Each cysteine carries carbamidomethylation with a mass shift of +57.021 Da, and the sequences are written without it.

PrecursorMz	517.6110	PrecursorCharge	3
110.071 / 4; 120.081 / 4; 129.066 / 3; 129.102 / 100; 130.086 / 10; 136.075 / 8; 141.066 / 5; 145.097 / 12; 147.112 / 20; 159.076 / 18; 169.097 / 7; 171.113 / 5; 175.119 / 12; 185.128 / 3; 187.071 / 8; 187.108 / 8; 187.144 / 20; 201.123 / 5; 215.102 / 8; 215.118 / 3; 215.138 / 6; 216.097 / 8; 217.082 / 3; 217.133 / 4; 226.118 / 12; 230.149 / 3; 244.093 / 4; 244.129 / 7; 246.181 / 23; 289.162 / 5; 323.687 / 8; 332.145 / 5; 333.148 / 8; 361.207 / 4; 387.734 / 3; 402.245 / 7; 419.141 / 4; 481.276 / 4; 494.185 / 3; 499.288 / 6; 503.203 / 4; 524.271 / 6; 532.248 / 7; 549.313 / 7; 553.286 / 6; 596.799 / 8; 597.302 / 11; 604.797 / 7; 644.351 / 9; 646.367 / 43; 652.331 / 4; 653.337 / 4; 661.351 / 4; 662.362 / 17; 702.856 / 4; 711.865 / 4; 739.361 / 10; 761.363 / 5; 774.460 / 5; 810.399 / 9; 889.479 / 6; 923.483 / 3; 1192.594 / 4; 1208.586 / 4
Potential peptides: unidentified

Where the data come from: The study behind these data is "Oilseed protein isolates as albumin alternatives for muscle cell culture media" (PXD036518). Proteolysis was carried out with trypsin. Setup: Orbitrap Exploris 480, HCD.